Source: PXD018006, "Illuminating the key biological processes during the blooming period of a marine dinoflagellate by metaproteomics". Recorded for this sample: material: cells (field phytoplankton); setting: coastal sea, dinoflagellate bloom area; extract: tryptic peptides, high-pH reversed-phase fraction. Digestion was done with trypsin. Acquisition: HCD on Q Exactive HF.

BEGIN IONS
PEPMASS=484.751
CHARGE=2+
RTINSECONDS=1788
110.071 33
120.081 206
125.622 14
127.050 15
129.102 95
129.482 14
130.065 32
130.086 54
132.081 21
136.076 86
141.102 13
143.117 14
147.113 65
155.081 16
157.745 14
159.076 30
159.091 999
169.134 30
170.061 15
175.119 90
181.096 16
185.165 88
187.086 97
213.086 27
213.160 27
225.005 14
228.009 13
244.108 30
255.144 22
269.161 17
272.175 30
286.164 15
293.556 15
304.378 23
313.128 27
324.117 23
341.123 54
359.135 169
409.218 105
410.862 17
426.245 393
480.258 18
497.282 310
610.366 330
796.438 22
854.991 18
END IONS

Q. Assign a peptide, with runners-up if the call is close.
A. DGWLAPGPR, 0.99

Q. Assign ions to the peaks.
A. internal PG = 155.081, immonium W = 159.091, y1 = 175.119, internal GW = 244.108, y2-NH3 = 255.144, y2 = 272.175, b3-H2O = 341.123, b3 = 359.135, y4-NH3 = 409.218, y4 = 426.245, y5-NH3 = 480.258, y5 = 497.282, y6 = 610.366, y7 = 796.438